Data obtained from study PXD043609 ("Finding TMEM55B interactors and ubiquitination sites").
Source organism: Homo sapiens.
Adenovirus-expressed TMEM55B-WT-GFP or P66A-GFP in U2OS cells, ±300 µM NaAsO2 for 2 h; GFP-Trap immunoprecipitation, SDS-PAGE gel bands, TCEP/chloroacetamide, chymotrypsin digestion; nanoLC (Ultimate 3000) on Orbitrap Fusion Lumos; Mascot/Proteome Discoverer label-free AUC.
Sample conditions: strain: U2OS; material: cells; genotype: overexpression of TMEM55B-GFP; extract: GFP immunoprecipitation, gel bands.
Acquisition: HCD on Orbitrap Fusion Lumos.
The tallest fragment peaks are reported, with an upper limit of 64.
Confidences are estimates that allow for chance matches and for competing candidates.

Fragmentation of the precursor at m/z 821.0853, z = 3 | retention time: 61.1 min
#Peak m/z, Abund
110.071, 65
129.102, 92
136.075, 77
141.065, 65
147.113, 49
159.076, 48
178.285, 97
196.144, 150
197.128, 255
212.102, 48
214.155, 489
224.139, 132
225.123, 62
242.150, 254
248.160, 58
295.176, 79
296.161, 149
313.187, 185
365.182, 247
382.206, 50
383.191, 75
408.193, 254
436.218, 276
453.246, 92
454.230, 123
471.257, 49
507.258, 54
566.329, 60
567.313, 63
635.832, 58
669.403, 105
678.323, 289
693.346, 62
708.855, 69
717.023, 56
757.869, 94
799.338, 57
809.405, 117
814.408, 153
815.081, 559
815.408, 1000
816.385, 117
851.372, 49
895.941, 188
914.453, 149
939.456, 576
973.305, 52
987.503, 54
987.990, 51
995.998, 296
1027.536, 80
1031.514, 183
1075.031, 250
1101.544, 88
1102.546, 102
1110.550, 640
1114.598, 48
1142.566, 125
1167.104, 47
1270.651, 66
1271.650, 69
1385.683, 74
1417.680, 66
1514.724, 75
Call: QLASALSYLEDKDLVHGNVC(cam)TK (confident, 99%)
PTMs: carbamidomethylation on C20 | Molecular formula: C106H173N29O36S | Calculated mass: 2460.2319 Da | Share of listed intensity explained: 81% | Bonds covered: 18 of 21 | Taxon: Homo sapiens
Peaks accounted for:
147.11 y1
248.16 y2
408.19 y3
507.26 y4
678.32 y6
914.45 y8
1027.54 y9
1142.57 y10
1270.65 y11
635.83 y11++
1385.68 y12
693.35 y12++
1514.72 y13
757.87 y13++
814.41 y14++
895.94 y15++
939.46 y16++
996.00 y17++
1031.51 y18++
1075.03 y19++
717.02 y19+++
1110.55 y20++
242.15 b2
313.19 b3
471.26 b5
129.10 y1-H2O
1101.54 y20-H2O++
224.14 b2-H2O
225.12 b2-NH3
295.18 b3-H2O
296.16 b3-NH3
382.21 b4-H2O
383.19 b4-NH3
453.25 b5-H2O
454.23 b5-NH3
566.33 b6-H2O
567.31 b6-NH3
1417.68 b13-NH3
708.86 b13-H2O++
214.16 a2
815.08 parent-H2O+++
815.41 parent-NH3+++
141.07 int(AS-H2O)
159.08 int(AS)
110.07 immonium H
136.08 immonium Y
1271.65 y11 M+1